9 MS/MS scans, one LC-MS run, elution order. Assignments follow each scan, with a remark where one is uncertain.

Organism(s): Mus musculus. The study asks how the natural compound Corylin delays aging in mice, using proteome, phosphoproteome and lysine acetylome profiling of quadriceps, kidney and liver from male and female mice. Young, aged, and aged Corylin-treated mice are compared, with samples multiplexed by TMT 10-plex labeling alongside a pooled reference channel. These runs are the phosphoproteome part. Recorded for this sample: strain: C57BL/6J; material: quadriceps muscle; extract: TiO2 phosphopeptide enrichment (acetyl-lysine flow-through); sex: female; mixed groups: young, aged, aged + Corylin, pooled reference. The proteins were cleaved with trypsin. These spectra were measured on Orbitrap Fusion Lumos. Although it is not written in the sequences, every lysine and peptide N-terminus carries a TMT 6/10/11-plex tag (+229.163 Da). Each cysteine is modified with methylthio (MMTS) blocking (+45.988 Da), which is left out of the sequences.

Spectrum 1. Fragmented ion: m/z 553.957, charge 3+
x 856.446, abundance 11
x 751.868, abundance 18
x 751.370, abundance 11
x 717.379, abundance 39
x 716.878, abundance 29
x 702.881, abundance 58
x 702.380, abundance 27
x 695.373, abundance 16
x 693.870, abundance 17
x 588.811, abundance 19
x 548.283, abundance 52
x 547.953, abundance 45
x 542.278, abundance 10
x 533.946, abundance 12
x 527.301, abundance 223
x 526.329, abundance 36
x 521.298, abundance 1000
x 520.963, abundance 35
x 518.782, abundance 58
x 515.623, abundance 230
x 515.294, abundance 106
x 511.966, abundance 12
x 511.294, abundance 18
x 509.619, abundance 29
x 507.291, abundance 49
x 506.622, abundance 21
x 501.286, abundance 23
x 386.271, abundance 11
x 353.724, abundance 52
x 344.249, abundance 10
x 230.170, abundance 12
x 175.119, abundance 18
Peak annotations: none made
Leading candidate: unidentified

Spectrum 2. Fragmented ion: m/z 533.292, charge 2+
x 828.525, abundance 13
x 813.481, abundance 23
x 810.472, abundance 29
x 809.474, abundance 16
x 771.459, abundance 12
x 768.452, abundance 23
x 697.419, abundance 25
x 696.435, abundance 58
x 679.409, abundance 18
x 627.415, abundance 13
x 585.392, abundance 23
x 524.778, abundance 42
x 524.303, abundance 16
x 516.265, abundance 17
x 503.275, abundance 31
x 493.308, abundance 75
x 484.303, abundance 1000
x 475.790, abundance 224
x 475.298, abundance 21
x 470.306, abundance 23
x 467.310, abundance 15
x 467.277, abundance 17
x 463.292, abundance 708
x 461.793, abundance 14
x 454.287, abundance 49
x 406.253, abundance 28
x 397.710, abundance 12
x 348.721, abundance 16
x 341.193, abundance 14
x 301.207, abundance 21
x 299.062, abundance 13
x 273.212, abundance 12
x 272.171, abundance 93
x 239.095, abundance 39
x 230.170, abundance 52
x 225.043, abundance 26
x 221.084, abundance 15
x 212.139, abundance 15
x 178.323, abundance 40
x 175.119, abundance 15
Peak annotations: none made
Leading candidate: unidentified

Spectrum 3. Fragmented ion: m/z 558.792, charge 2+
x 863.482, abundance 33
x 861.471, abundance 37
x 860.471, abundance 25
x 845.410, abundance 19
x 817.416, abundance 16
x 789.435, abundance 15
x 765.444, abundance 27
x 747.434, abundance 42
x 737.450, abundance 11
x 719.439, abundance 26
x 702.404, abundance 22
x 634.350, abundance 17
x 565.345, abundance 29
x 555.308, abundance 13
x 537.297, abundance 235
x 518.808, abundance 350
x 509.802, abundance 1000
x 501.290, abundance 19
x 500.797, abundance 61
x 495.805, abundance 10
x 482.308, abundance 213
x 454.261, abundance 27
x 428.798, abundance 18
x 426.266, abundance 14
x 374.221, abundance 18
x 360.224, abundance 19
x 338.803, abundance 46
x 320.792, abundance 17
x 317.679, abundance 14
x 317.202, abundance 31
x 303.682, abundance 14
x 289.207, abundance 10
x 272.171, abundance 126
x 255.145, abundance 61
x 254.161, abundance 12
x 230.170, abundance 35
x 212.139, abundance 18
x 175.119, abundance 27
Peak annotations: y1 175.119; whole tag 230.170; y2-H2O 254.161; y2-NH3 255.145; y2 272.171; a1 289.207; b1 317.202; b4-H3PO4^2 317.679; b5-H3PO4^2 374.221; a2 426.266; b2 454.261; y4 482.308; prec-H3PO4^2 509.802; b3-H3PO4 537.297; y5-H3PO4 565.345; b4-H3PO4 634.350; y6-H3PO4 702.404; b5-H3PO4 747.434; a5 817.416; b5 845.410
Leading candidate: SHT[Phospho]PIPR 0.95
Protein's organism: Mus musculus

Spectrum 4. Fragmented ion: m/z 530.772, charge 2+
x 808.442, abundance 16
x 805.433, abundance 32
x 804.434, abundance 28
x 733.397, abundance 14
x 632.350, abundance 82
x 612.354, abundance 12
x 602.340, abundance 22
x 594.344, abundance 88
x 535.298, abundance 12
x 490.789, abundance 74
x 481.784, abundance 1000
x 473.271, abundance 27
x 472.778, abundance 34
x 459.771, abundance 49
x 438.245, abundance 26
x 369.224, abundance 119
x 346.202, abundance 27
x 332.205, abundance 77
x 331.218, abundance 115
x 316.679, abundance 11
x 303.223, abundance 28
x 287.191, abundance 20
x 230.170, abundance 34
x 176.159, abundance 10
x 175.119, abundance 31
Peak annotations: y1 175.119; whole tag 230.170; a1 303.223; y6-H3PO4^2 316.679; b1 331.218; y3 369.224; y4-H3PO4 438.245; prec-H3PO4^2 481.784; y5-H3PO4 535.298; b4-H3PO4 594.344; y6-H3PO4 632.350
Leading candidate: TPPS[Phospho]PPR 0.90
Protein's organism: Mus musculus

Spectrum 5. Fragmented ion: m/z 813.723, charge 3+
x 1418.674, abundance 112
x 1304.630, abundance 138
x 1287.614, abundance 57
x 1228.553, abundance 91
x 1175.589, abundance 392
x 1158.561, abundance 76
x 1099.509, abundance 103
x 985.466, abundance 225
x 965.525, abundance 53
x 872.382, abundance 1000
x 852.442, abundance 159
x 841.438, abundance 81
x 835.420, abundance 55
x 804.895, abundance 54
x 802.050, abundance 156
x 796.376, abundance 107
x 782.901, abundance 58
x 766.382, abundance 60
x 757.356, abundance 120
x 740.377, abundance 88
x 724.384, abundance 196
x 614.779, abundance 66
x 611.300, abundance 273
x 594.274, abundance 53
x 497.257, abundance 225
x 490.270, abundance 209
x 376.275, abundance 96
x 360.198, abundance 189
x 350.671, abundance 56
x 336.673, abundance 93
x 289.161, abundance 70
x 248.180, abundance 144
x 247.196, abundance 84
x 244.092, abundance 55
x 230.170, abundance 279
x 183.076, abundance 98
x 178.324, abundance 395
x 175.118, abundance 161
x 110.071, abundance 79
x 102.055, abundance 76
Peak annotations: none made
Leading candidate: none found

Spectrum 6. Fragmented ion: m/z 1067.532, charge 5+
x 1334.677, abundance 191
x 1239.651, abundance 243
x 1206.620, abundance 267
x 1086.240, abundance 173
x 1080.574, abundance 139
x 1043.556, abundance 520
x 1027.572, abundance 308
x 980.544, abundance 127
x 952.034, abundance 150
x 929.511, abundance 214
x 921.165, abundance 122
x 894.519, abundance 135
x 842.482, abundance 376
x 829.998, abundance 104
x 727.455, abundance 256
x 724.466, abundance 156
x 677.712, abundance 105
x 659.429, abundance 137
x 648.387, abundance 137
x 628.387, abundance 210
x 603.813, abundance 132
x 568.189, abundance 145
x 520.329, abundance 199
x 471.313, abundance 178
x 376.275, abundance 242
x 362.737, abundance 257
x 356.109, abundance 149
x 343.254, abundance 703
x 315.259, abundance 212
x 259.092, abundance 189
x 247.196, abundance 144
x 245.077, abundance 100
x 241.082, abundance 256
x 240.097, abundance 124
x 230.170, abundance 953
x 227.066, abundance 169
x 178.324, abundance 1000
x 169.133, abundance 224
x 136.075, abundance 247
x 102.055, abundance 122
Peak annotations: none made
Leading candidate: not identified

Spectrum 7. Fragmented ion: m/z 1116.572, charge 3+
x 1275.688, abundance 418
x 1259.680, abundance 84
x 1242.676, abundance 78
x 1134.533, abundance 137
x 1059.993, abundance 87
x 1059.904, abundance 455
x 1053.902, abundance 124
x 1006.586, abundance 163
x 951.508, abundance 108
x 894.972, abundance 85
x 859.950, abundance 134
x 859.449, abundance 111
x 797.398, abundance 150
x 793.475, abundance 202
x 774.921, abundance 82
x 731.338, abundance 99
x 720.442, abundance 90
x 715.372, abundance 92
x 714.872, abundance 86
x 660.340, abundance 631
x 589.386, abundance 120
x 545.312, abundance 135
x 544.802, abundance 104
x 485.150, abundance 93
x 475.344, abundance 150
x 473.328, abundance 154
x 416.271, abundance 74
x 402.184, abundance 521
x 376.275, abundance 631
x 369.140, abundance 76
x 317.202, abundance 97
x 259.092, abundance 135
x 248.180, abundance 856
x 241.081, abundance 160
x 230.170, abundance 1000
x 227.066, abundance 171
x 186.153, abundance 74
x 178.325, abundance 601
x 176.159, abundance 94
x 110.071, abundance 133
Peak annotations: none made
Leading candidate: unknown

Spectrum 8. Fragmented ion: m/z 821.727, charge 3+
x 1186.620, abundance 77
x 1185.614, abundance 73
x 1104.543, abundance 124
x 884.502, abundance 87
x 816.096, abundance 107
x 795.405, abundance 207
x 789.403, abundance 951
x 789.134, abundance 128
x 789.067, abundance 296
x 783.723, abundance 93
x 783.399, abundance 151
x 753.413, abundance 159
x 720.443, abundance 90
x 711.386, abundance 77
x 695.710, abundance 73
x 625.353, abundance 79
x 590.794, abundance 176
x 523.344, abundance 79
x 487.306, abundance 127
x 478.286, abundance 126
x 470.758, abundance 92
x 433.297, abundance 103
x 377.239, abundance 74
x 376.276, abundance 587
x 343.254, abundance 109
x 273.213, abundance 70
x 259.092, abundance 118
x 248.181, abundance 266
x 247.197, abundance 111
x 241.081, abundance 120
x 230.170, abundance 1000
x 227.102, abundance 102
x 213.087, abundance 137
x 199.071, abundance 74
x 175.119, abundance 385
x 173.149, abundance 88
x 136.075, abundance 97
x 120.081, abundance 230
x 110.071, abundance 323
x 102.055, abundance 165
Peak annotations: Imm-E 102.055; Imm-H 110.071; Imm-F 120.081; y1 175.119; whole tag 230.170; b1 377.239; b2 478.286; y10-H3PO4^2 590.794; b3 625.353; b4 753.413; prec-H3PO4^3 789.067; b8 1185.614; b8 13C 1186.620
Leading candidate: FTFQFGLDSEEGQRS[Phospho]LHR 0.55; else FTFQFGLDS[Phospho]EEGQRSLHR 0.30; else none of these 0.15
The doubt is over which residue is modified.
Protein's organism: Mus musculus

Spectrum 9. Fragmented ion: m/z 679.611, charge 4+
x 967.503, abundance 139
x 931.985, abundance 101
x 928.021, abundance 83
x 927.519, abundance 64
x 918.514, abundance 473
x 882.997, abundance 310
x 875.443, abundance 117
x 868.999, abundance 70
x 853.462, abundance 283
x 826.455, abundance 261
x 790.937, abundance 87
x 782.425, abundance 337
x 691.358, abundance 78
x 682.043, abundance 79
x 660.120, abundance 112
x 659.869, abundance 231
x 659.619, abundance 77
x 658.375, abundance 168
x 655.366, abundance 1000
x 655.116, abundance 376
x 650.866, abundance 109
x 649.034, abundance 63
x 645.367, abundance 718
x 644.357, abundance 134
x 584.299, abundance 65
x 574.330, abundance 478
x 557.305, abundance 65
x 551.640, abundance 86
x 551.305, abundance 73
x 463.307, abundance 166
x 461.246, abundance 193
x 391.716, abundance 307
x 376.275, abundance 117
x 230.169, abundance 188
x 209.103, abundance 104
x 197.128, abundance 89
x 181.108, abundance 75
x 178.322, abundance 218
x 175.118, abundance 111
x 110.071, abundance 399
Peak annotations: none made
Leading candidate: unknown